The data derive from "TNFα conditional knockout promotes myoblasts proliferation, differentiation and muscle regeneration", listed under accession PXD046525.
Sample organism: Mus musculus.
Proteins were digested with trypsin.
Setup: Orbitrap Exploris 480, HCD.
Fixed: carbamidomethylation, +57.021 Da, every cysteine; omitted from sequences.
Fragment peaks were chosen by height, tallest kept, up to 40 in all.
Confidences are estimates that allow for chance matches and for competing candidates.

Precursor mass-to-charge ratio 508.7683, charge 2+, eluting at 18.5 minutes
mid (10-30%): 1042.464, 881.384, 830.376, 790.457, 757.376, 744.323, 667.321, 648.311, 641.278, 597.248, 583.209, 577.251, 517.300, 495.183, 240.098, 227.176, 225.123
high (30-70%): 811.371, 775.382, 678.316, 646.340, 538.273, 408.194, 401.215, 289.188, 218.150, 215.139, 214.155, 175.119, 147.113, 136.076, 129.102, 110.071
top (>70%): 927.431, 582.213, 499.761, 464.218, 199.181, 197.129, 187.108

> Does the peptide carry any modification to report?
No, none.

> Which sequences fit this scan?
QLEEDIAAK
Confidence: very strong
Runners-up: none close

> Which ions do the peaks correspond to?
parent-H2O++ (499.761), y7 (775.382), y1-H2O (129.102), y1 (147.113), y6 (646.340), y3 (289.188), y2 (218.150), a2 (214.155), y5 (517.300), b2-NH3 (225.123), y7-H2O (757.376), b5-H2O (597.248)
Apparently also in the isolation window: LIEQDPYEHPER (3+, m/z 509.25): y1 (175.119), b2 (227.176), y3 (401.215), y4 (538.273), y6 (830.376), y7 (927.431), y8 (1042.464)